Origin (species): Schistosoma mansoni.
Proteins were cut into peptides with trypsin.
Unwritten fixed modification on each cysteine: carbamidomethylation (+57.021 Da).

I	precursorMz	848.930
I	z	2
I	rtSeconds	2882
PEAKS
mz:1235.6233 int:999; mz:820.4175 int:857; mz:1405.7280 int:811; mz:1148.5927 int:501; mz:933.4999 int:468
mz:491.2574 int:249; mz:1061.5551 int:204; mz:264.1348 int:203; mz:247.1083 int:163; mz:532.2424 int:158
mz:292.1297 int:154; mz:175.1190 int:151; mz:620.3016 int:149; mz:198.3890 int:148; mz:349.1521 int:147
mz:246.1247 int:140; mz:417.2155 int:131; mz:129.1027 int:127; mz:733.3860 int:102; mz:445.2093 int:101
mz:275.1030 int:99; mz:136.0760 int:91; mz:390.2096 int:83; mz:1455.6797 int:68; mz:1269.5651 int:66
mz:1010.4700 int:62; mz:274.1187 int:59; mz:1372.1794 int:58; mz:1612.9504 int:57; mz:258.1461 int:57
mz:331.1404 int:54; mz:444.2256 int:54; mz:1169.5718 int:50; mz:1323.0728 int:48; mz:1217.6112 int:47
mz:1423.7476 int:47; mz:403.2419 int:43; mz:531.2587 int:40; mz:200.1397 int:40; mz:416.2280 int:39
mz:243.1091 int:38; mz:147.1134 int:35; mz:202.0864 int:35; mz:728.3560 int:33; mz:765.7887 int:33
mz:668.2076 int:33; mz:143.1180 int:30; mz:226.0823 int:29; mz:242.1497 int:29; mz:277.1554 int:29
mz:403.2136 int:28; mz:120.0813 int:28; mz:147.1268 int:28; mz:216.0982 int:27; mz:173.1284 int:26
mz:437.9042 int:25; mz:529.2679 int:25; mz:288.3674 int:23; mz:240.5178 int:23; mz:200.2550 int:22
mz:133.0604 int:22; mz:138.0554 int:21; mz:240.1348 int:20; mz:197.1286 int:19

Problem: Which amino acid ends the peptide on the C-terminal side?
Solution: R = arginine.

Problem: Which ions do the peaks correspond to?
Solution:
| m/z | ion |
|---|---|
| 175.1190 | y_1 +R |
| 390.2096 | y_3 +SQ |
| 491.2574 | y_4 +T |
| 620.3016 | y_5 +E |
| 733.3860 | y_6 +L |
| 820.4175 | y_7 +S |
| 933.4999 | y_8 +L |
| 1061.5551 | y_9 +Q |
| 1148.5927 | y_10 +S |
| 1235.6233 | y_11 +S |
| 1405.7280 | y_13 +GL |
| 292.1297 | b_2 +QY |
| 349.1521 | b_3 +G |
| 1217.6112 | y_11-H2O |
| 274.1187 | b_2-H2O |
| 275.1030 | b_2-NH3 |
| 331.1404 | b_3-H2O |
| 444.2256 | b_4-H2O |
| 445.2093 | b_4-NH3 |
| 531.2587 | b_5-H2O |
| 532.2424 | b_5-NH3 |
| 264.1348 | a_2 |
| 216.0982 | SQ internal |
| 240.1348 | GLS-H2O internal |
| 242.1497 | QL internal |
| 258.1461 | GLS internal |
| 136.0760 | imm(Y) |

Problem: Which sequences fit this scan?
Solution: QYGLSSQLSLETSQR [0.99]

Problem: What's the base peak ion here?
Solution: m/z 1235.6233 is labelled y_11, which refers to the last 11 residues (SSQLSLETSQR), charge 1+.

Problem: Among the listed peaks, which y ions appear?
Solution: y1, y3, y4, y5, y6, y7, y8, y9, y10, y11 and y13.

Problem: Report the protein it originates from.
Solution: SPRY domain containing protein (A0A3Q0KUE6), residues 61 to 75 (not unique: other genes encoding it, 2).